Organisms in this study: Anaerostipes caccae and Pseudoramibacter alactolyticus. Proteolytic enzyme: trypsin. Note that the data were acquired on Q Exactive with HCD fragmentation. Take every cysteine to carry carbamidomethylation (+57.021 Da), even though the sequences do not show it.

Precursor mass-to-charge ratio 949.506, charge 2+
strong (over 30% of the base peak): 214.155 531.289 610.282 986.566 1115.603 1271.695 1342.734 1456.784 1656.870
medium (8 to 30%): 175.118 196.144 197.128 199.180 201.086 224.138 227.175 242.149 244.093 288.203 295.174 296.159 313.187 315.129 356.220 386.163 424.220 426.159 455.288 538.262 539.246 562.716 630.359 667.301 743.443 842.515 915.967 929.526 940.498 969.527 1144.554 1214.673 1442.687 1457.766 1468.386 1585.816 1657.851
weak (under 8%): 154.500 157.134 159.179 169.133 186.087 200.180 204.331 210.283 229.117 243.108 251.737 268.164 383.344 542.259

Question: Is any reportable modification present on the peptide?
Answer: The answer is no.

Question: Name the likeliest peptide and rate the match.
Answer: QIAENAGVEGSVIVNELR
Match probability: 0.99

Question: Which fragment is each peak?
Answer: 175.118: y1; 186.087: int(NA); 201.086: int(AE); 214.155: a2; 224.138: b2-H2O; 229.117: int(VE); 242.149: b2; 243.108: int(NAG); 244.093: int(EN); 288.203: y2; 295.174: b3-H2O; 296.159: b3-NH3; 313.187: b3; 315.129: int(AEN); 424.220: b4-H2O; 531.289: y4; 538.262: b5-H2O; 539.246: b5-NH3; 610.282: b6-NH3; 630.359: y5; 667.301: b7-NH3; 743.443: y6; 842.515: y7; 940.498: precursor-H2O^2; 969.527: y9-NH3; 986.566: y9; 1115.603: y10; 1214.673: y11; 1271.695: y12; 1342.734: y13; 1456.784: y14; 1585.816: y15; 1656.870: y16

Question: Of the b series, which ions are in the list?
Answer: b2 and b3.